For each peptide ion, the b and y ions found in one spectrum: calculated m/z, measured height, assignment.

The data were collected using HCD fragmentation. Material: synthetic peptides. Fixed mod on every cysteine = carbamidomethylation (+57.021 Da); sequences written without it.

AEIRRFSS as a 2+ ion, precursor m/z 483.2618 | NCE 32
(106.050,6) [y1]; (193.082,6) [y2]; (201.087,19) [b2]; (313.690,10) [b5^2]; (326.680,1) [y5^2]; (383.222,100) [y6^2];
(387.224,2) [b6^2]; (430.741,11) [b7^2]; (447.743,2) [y7^2]; (470.272,2) [b4]; (496.251,6) [y4]

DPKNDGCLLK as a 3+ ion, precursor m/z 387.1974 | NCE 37
(147.113,100) [y1]; (187.144,2) [y3^2]; (213.087,6) [b2]; (228.116,4) [b4^2]; (260.197,62) [y2]; (285.630,4) [b5^2];
(314.140,4) [b6^2]; (341.182,7) [b3]; (373.281,25) [y3]; (455.225,20) [b4]; (474.253,2) [y8^2]; (533.312,11) [y4];
(590.333,8) [y5]; (627.273,4) [b6]; (705.360,3) [y6]; (787.304,1) [b7]; (819.403,5) [y7]; (947.498,1) [y8]

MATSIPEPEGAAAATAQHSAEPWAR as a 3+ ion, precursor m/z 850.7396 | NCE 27
(203.085,4) [b2]; (304.133,3) [b3]; (391.165,4) [b4]; (504.249,4) [b5]; (529.288,5) [y4]; (729.368,1) [y6];
(797.890,2) [y16^2]; (816.400,2) [y7]; (910.937,29) [y18^2]; (911.425,24) [b19^2]; (953.459,2) [y8]; (975.459,2) [y19^2];
(1023.985,100) [y20^2]; (1080.527,3) [y21^2]; (1081.517,3) [y9]; (1124.043,1) [y22^2]; (1152.554,2) [y10]; (1174.567,1) [y23^2];
(1253.602,2) [y11]; (1324.639,2) [y12]; (1395.676,2) [y13]

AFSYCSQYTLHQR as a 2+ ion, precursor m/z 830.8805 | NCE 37
(175.119,40) [y1]; (219.113,80) [b2]; (303.178,31) [y2]; (306.145,38) [b3]; (440.236,49) [y3]; (553.320,22) [y4];
(654.368,36) [y5]; (817.432,52) [y6]; (945.490,36) [y7]; (1032.522,100) [y8]; (1192.553,70) [y9]; (1355.616,25) [y10];
(1442.648,12) [y11]

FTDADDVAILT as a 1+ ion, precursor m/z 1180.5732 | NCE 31
(249.123,39) [b2]; (364.150,46) [b3]; (435.187,48) [b4]; (550.214,87) [b5]; (665.241,97) [b6]; (764.310,68) [b7];
(835.347,100) [b8]; (948.431,30) [b9]